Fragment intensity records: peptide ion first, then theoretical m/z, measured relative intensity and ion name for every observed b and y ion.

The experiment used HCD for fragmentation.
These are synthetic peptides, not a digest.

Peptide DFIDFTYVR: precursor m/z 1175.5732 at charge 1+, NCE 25
175.119|17 y1
538.298|3 y4
685.367|100 y5
739.330|6 b6
902.393|5 b7
1001.461|4 b8
1060.546|70 y8

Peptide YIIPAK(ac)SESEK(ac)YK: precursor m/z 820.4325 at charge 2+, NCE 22
277.155|33 b2
390.239|13 b3
625.817|100 y10 2+
682.359|28 y11 2+
696.356|1 y5
728.434|2 b6
912.431|4 y7
1082.536|2 y8
1153.573|1 y9
1250.626|38 y10
1363.710|3 y11

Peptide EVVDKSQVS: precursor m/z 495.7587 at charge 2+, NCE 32
106.050|65 y1
205.118|30 y2
229.118|49 b2
420.209|10 y4
548.304|29 y5
663.331|72 y6
762.399|100 y7
786.399|20 b7

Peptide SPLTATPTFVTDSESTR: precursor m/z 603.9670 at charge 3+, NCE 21
175.119|2 y1
185.092|4 b2
276.167|3 y2
290.140|2 y5 2+
298.176|3 b3
347.654|2 y6 2+
363.199|14 y3
398.178|35 y7 2+
399.224|3 b4
447.712|19 y8 2+
492.241|14 y4
521.246|6 y9 2+
571.770|3 y10 2+
579.273|34 y5
668.361|4 b7
694.300|55 y6
706.339|3 y13 2+
769.409|3 b8
795.348|100 y7
894.416|19 y8
916.477|4 b9
1015.546|2 b10
1041.485|4 y9
1142.532|2 y10